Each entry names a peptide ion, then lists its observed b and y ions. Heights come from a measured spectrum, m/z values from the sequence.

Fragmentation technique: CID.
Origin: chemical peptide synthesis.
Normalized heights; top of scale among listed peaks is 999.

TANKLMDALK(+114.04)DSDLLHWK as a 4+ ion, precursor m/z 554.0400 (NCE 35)
[681.023]=999 (y16³⁺)
[628.325]=689 (y9²⁺)
[777.899]=440 (y12²⁺)
[684.867]=360 (y10²⁺)
[774.381]=270 (b7)
[449.743]=230 (y7²⁺)
[480.593]=230 (y11³⁺)
[759.367]=190 (b13²⁺)
[507.256]=180 (y8²⁺)
[470.251]=170 (y3)
[643.008]=150 (y15³⁺)
[583.335]=140 (y4)
[689.682]=130 (b17³⁺)
[696.419]=130 (y5)
[720.386]=130 (y11²⁺)
[333.192]=120 (y2)
[659.354]=120 (b6)
[843.419]=120 (y13²⁺)
[528.314]=110 (b5)
[845.419]=110 (b8)
[456.914]=90 (y10³⁺)
[518.935]=80 (y12³⁺)
[899.961]=80 (y14²⁺)
[292.171]=70 (y4²⁺)
[419.219]=70 (y9³⁺)
[348.713]=60 (y5²⁺)
[415.230]=60 (b4)
[658.337]=60 (b11²⁺)
[173.092]=50 (b2)
[387.694]=50 (b7²⁺)
[400.885]=50 (b10³⁺)
[423.213]=50 (b8²⁺)
[562.615]=50 (y13³⁺)
[600.824]=50 (b10²⁺)
[815.909]=50 (b14²⁺)
[872.451]=50 (b15²⁺)
[898.478]=50 (y7)
[958.503]=50 (b9)
[1013.505]=50 (y8)
[406.227]=30 (y6²⁺)
[439.227]=30 (b11³⁺)
[811.446]=30 (y6)
[235.629]=20 (y3²⁺)
[300.164]=20 (y7³⁺)
[468.238]=20 (b12³⁺)
[506.580]=20 (b13³⁺)
[544.275]=20 (b14³⁺)
[271.154]=10 (y6³⁺)
[287.135]=10 (b3)
[330.181]=10 (b6²⁺)
[338.507]=10 (y8³⁺)
[479.755]=10 (b9²⁺)
[581.970]=10 (b15³⁺)
[940.980]=10 (b16²⁺)

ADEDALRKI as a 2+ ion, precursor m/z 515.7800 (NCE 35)
[422.748]=999 (y7²⁺)
[600.419]=425 (y5)
[450.233]=402 (b8²⁺)
[480.261]=333 (y8²⁺)
[715.446]=299 (y6)
[416.298]=218 (y3)
[529.382]=218 (y4)
[771.363]=207 (b7)
[187.071]=172 (b2)
[431.141]=138 (b4)
[844.489]=126 (y7)
[358.227]=115 (y6²⁺)
[260.197]=80 (y2)
[300.713]=80 (y5²⁺)
[899.458]=80 (b8)
[316.114]=69 (b3)
[502.178]=57 (b5)
[615.262]=34 (b6)
[386.185]=23 (b7²⁺)

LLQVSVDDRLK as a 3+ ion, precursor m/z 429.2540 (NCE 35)
[530.293]=999 (y9²⁺)
[531.325]=470 (y4)
[586.835]=320 (y10²⁺)
[466.264]=160 (y8²⁺)
[227.175]=150 (b2)
[416.730]=80 (y7²⁺)
[266.166]=40 (y4²⁺)
[355.234]=40 (b3)
[373.214]=20 (y6²⁺)
[416.298]=20 (y3)
[570.325]=10 (b10²⁺)

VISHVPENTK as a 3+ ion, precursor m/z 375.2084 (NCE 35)
[456.233]=999 (y8²⁺)
[512.775]=320 (y9²⁺)
[588.299]=110 (y5)
[294.653]=100 (y5²⁺)
[213.160]=90 (b2)
[437.251]=60 (b4)
[268.663]=50 (b5²⁺)
[344.187]=20 (y6²⁺)
[438.732]=20 (b8²⁺)
[536.319]=20 (b5)
[687.367]=20 (y6)

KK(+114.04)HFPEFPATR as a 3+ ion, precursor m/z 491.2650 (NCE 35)
[409.214]=999 (y7²⁺)
[444.257]=519 (y4)
[655.367]=430 (b4)
[591.325]=320 (y5)
[514.769]=280 (b7²⁺)
[441.235]=210 (b6²⁺)
[817.420]=190 (y7)
[508.299]=150 (b3)
[328.187]=140 (b4²⁺)
[482.748]=90 (y8²⁺)
[720.367]=90 (y6)
[222.632]=60 (y4²⁺)
[376.714]=50 (b5²⁺)
[598.814]=50 (b9²⁺)
[296.166]=40 (y5²⁺)
[347.204]=40 (y3)
[672.346]=40 (y10²⁺)
[371.240]=20 (b2)
[649.338]=20 (b10²⁺)
[881.463]=20 (b6)
[1028.531]=20 (b7)
[254.653]=10 (b3²⁺)
[276.167]=10 (y2)
[551.277]=10 (y9²⁺)
[563.296]=10 (b8²⁺)

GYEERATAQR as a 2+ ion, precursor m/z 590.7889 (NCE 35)
[416.225]=999 (y7²⁺)
[351.704]=450 (y6²⁺)
[546.299]=360 (y5)
[1006.459]=350 (b9)
[475.262]=190 (y4)
[635.278]=130 (b5)
[878.400]=110 (b8)
[374.215]=100 (y3)
[807.363]=100 (b7)
[175.119]=80 (y1)
[221.092]=50 (b2)
[303.178]=40 (y2)
[706.315]=40 (b6)
[350.135]=20 (b3)
[479.177]=20 (b4)
[480.746]=20 (y8²⁺)
[562.278]=20 (y9²⁺)

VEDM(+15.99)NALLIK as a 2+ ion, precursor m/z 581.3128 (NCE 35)
[933.507]=999 (y8)
[373.281]=280 (y3)
[229.118]=250 (b2)
[1015.513]=250 (b9)
[467.257]=190 (y8²⁺)
[531.779]=190 (y9²⁺)
[486.365]=170 (y4)
[260.197]=150 (y2)
[671.445]=140 (y6)
[902.429]=130 (b8)
[789.345]=110 (b7)
[818.480]=110 (y7)
[557.402]=100 (y5)
[344.145]=70 (b3)
[1062.550]=70 (y9)
[491.181]=60 (b4)
[676.261]=50 (b6)
[605.224]=20 (b5)